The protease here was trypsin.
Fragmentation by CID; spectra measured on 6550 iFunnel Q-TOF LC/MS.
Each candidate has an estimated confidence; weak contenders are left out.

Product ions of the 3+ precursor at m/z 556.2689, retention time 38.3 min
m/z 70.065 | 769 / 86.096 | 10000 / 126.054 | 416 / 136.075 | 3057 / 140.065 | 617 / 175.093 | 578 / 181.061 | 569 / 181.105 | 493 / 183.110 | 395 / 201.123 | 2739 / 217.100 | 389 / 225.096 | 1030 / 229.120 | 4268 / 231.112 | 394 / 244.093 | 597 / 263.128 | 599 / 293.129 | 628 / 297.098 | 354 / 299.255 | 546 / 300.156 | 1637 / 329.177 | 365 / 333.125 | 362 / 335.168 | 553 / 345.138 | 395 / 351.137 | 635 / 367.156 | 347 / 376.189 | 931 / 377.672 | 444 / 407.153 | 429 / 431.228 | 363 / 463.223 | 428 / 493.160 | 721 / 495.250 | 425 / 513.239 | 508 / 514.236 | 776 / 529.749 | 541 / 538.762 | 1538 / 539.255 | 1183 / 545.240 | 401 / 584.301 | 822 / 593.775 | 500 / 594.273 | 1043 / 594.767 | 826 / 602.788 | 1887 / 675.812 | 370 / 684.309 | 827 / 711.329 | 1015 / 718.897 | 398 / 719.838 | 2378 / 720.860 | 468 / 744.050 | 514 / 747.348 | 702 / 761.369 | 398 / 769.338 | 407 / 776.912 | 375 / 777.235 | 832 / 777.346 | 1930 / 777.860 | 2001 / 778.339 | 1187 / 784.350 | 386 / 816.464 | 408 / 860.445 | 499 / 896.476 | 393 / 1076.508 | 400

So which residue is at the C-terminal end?
That is arginine (R).

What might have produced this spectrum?
IDAYQDTLYAHSNR
Reliability: secure

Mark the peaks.
86.10 -> L/I immonium | 136.08 -> Y immonium | 201.12 -> a2 | 225.10 -> internal HS | 229.12 -> b2 | 244.09 -> internal QD | 300.16 -> b3 | 345.14 -> internal QDT | 376.19 -> y3 | 407.15 -> internal YQD | 463.22 -> b4 | 495.25 -> y4-H2O | 529.75 -> y9-H2O^2 | 538.76 -> y9^2 | 584.30 -> y5 | 593.78 -> y10-H2O^2 | 594.27 -> y10-NH3^2 | 602.79 -> y10^2 | 675.81 -> y11-NH3^2 | 684.31 -> y11^2 | 711.33 -> y12-NH3^2 | 719.84 -> y12^2 | 747.35 -> y6 | 777.35 -> y13^2 | 860.45 -> y7 | 1076.51 -> y9

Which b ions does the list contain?
b2, b3 and b4.

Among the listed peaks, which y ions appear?
y3, y5, y6, y7, y9, y10, y11, y12 and y13.

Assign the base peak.
Assignment for m/z 86.096: L/I immonium, i.e. the immonium ion of leucine or isoleucine.

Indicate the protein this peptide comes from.
Pectinesterase (L484_012896, W9S4J9, Morus notabilis), residues 364 to 377.